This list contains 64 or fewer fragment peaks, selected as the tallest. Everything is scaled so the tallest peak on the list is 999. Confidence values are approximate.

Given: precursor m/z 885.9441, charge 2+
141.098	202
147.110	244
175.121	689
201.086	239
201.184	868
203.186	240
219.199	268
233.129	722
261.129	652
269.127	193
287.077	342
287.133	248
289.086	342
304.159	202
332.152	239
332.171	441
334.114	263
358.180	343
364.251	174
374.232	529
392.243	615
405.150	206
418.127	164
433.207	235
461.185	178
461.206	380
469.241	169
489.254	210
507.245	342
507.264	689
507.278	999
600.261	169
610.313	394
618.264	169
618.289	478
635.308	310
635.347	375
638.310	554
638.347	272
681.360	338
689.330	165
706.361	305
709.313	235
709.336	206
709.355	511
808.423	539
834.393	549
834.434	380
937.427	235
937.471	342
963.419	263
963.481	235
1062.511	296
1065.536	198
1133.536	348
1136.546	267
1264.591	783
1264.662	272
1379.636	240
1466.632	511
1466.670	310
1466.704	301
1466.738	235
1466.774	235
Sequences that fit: {"[iTRAQ8plex]-SDMAVEAGAPYAER": 0.99}
Formula: C68[13C]7H119N20[15N]O26S | Precursor error: +9.9 ppm | Explained intensity: 42% | Bond coverage: 10 of 13 | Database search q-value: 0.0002 | Measured neutral mass: 1769.874 Da | Order not shown by the fragments: A7-G8, P10-A12
Matched peaks: 175.121 is y1, 304.159 is y2, 635.308 is y5, 706.361 is y6, 1062.511 is y10, 1133.536 is y11, 1264.591 is y12, 1379.636 is y13, 392.243 is b1, 507.278 is b2, 638.310 is b3, 709.355 is b4, 808.423 is b5, 937.471 is b6, 1065.536 is b8, 1136.546 is b9, 287.133 is y2-NH3, 618.289 is y5-NH3, 689.330 is y6-NH3, 489.254 is b2-H2O, 364.251 is a1, 610.313 is a3, 681.360 is a4, 461.206 is int(PYAE)

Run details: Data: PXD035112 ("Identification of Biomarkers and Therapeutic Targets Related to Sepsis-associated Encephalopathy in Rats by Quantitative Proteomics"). This one is from Rattus norvegicus. The study looks for brain proteins altered in sepsis-associated encephalopathy in a rat model. Rats got cecal ligation and puncture (CLP) or sham surgery, whole brains were taken 24 h later, and pooled brain lysates from both groups were compared by isobaric-labelled quantitative proteomics. Whole brains (3 pooled per tube) lysed in SDS buffer, reduced, alkylated, trypsin digested, iTRAQ 8-plex labelled, high-pH reversed-phase fractionated into 12 fractions, nano-LC C18 with data-dependent acquisition on a TripleTOF 5600. Recorded for this sample: strain: Sprague-Dawley; material: whole brain tissue; time: 24 h after surgery; mixed groups: cecal ligation and puncture sepsis and sham surgery. The peptides come from proteins digested with trypsin. Measurements were performed with TripleTOF 5600 as the instrument.